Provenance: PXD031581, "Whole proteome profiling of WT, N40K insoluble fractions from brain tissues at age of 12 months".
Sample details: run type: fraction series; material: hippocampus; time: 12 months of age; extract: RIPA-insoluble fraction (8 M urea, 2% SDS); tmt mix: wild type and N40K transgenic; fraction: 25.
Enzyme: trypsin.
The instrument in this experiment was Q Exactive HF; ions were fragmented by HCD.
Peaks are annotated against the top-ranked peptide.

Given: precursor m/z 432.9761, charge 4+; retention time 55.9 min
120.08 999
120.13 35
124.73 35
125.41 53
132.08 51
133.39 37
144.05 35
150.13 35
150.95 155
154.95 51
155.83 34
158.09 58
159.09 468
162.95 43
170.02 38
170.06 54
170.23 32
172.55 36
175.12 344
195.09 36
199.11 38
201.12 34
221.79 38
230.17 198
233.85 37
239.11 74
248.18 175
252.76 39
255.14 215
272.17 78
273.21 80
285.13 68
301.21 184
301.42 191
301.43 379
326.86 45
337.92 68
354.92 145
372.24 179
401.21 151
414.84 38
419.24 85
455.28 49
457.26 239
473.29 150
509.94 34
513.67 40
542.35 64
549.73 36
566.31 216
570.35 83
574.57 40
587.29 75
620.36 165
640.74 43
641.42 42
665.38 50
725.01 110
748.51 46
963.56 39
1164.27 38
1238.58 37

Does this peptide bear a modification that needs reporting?
Yes, as follows: a TMT 6/10/11-plex tag on the N-terminus.

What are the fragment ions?
120.08 F immonium, 158.09 y1-NH3, 159.09 W immonium, 175.12 y1, 230.17 intact tag, 239.11 HT internal, 273.21 a1, 285.13 FH internal, 301.21 b1, 372.24 b2, 401.21 y3, 455.28 b3-H2O, 473.29 b3, 587.29 y4, 620.36 b4, 1238.58 y9-H2O

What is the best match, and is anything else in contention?
#1 (tmt)-AATFFHTHWPER (95%)

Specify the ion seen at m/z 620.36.
m/z: 620.36 | Ion: b4 | Description: the first 4 residues (AATF), charge 1+

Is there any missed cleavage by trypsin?
Zero.